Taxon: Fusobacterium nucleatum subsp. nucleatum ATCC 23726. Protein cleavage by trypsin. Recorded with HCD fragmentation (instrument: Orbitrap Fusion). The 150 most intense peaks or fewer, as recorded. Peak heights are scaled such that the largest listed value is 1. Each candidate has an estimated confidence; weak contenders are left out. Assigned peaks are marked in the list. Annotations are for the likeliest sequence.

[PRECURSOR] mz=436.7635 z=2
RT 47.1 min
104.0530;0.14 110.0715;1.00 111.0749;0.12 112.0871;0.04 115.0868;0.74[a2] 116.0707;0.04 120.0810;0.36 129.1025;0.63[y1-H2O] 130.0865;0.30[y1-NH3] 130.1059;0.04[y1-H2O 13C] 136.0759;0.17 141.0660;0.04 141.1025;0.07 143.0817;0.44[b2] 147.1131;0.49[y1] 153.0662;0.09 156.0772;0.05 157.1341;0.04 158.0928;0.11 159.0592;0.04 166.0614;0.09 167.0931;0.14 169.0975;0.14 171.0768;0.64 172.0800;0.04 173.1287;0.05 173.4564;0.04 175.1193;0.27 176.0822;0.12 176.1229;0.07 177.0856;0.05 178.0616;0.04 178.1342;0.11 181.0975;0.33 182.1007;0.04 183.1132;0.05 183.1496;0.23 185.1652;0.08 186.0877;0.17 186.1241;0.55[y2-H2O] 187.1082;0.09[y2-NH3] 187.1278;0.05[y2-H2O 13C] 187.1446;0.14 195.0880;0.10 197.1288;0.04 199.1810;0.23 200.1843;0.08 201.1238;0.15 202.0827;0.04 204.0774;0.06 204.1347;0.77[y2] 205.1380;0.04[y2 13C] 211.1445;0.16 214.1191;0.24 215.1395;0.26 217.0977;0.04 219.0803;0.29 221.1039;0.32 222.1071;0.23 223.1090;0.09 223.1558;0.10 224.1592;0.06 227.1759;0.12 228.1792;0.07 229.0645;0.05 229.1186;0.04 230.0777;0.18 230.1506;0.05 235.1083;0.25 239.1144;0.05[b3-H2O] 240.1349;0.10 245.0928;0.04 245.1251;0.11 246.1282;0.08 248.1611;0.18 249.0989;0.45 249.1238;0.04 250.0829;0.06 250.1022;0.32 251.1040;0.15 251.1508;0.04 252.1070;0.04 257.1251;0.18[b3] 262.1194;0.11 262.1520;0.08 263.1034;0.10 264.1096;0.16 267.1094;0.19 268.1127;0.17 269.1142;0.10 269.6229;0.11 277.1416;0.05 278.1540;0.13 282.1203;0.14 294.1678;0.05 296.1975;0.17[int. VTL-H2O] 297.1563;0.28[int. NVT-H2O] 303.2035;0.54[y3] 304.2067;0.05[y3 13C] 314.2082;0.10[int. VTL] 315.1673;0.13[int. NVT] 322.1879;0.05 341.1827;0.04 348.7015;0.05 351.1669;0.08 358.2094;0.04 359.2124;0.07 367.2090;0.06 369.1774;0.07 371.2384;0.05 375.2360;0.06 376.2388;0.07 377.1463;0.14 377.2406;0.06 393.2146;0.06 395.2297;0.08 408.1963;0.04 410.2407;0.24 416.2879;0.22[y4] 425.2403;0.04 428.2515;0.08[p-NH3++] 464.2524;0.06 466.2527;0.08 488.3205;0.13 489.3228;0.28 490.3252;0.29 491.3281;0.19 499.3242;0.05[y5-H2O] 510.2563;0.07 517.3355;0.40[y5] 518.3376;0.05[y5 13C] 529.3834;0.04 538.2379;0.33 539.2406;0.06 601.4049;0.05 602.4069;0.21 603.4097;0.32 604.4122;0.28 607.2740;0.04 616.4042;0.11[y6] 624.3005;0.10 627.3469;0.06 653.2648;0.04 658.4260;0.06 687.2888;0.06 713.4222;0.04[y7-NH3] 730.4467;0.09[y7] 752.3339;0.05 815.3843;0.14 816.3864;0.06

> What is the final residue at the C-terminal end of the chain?
Lysine, K.

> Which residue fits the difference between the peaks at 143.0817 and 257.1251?
Between the peaks lies a gap of 114.0434, matching asparagine (N), for which the residue mass is 114.0429.

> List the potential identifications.
AANVTLVGK (0.99)